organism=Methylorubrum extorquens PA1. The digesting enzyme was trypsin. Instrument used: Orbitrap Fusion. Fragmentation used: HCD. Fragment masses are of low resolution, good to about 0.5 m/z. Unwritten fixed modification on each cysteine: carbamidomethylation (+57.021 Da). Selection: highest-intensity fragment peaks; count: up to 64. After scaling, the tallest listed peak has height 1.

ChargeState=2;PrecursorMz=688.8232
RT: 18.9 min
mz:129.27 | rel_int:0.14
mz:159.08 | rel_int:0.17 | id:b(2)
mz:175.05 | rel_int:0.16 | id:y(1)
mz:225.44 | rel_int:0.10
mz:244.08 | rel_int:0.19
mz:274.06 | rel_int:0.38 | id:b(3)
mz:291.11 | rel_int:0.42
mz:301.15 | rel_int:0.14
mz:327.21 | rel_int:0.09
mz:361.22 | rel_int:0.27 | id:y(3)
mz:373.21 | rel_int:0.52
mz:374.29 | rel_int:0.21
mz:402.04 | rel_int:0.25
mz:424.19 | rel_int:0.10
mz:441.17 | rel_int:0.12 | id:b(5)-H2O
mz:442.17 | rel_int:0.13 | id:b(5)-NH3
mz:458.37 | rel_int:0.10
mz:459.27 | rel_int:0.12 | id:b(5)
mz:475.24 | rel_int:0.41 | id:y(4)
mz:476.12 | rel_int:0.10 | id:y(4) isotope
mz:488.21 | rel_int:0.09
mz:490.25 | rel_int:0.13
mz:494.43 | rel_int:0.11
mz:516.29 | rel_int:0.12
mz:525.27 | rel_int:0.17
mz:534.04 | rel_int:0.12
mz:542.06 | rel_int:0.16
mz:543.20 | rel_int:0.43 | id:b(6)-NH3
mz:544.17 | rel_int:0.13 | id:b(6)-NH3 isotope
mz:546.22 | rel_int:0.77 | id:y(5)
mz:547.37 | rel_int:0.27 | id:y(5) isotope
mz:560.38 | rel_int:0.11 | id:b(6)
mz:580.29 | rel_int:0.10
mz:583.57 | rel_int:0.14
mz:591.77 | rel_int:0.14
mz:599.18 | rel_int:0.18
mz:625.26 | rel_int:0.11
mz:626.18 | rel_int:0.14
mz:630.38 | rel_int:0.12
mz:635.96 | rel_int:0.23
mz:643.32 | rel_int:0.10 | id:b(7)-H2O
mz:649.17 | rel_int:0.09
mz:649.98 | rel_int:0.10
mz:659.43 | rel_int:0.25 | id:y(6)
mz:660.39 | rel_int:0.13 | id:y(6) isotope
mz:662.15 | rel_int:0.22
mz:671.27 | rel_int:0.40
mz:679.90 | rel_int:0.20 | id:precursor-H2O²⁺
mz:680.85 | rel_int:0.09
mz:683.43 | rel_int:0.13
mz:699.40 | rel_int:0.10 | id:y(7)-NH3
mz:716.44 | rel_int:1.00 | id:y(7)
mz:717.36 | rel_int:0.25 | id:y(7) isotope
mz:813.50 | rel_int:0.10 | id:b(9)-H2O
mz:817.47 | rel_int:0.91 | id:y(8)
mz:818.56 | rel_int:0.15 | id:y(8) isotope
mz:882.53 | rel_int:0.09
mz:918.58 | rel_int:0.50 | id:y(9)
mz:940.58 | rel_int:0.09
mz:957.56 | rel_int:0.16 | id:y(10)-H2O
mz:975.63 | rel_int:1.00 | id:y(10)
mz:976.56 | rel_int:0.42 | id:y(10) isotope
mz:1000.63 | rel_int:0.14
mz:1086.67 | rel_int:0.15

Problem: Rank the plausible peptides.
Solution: TGDQGTTGLANGER [almost certain, 99%]

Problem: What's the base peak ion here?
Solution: The peak at m/z 716.44 comes from y(7), that is, the last 7 residues (GLANGER), charge 1+.

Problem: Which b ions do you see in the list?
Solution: b2, b3, b5 and b6.